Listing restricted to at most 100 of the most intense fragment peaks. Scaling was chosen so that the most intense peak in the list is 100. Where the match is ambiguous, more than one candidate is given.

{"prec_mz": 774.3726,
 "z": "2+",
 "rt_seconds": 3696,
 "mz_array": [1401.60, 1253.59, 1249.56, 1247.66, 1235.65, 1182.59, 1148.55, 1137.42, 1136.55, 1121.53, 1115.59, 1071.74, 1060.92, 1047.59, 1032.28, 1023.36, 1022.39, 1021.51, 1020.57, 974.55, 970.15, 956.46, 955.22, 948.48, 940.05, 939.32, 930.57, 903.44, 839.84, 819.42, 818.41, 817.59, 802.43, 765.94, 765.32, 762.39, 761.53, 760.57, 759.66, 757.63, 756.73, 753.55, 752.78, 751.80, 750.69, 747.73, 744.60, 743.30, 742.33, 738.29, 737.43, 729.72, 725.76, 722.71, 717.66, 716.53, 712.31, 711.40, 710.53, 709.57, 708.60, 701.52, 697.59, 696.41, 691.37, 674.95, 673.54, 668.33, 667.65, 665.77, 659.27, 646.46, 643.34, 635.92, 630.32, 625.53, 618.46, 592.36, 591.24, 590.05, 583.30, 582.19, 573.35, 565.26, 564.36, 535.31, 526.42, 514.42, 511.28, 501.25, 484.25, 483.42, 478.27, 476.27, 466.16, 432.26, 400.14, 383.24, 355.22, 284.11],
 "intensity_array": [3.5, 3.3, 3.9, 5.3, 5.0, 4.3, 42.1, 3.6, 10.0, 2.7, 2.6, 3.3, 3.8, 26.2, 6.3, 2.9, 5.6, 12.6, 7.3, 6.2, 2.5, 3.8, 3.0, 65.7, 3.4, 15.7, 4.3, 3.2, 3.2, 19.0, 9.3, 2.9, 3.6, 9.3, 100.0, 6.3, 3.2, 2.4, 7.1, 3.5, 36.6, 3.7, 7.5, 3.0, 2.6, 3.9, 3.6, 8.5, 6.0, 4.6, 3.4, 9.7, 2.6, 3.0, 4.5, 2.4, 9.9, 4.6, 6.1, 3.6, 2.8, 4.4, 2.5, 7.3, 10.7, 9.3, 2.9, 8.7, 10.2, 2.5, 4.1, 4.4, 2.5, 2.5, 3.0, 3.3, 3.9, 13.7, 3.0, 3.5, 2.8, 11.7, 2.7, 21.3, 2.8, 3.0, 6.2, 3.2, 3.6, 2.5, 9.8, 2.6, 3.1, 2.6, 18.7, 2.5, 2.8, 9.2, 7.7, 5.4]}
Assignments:
765.32 → prec-H2O++
948.48 → y8
1148.55 → y10
1047.59 → y9
819.42 → y7
592.36 → y5
582.19 → b5-H2O
691.37 → y6
712.31 → b6-NH3
484.25 → b4-NH3
383.24 → b3-NH3
284.11 → b2-NH3
1247.66 → y11
1182.59 → b10-NH3
956.46 → b8
802.43 → y7-NH3
1253.59 → b11-NH3
478.27 → y4
400.14 → b3
501.25 → b4
Best candidate: QD[Carbamidomethyl]VTVEQVNEAMK
Confidence: weak
Not ruled out: [Carbamidomethyl]-QDVTVEQVNEAMK (very weak)
Observed mass: 1546.731 Da

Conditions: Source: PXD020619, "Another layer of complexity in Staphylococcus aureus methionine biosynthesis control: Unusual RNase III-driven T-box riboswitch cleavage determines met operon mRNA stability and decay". Origin (species): Staphylococcus aureus subsp. aureus str. Newman. Sample details: strain: Newman; material: cells; medium: chemically defined medium without methionine; treatment: methionine addition after methionine deprivation; dose: 10 mM methionine; time: 60 min after methionine addition; method: Orbitrap Elite, label-free. Digestion of the proteins employed trypsin. For these spectra the fragmentation method was CID. Expect fragment mass errors of up to 0.5 m/z.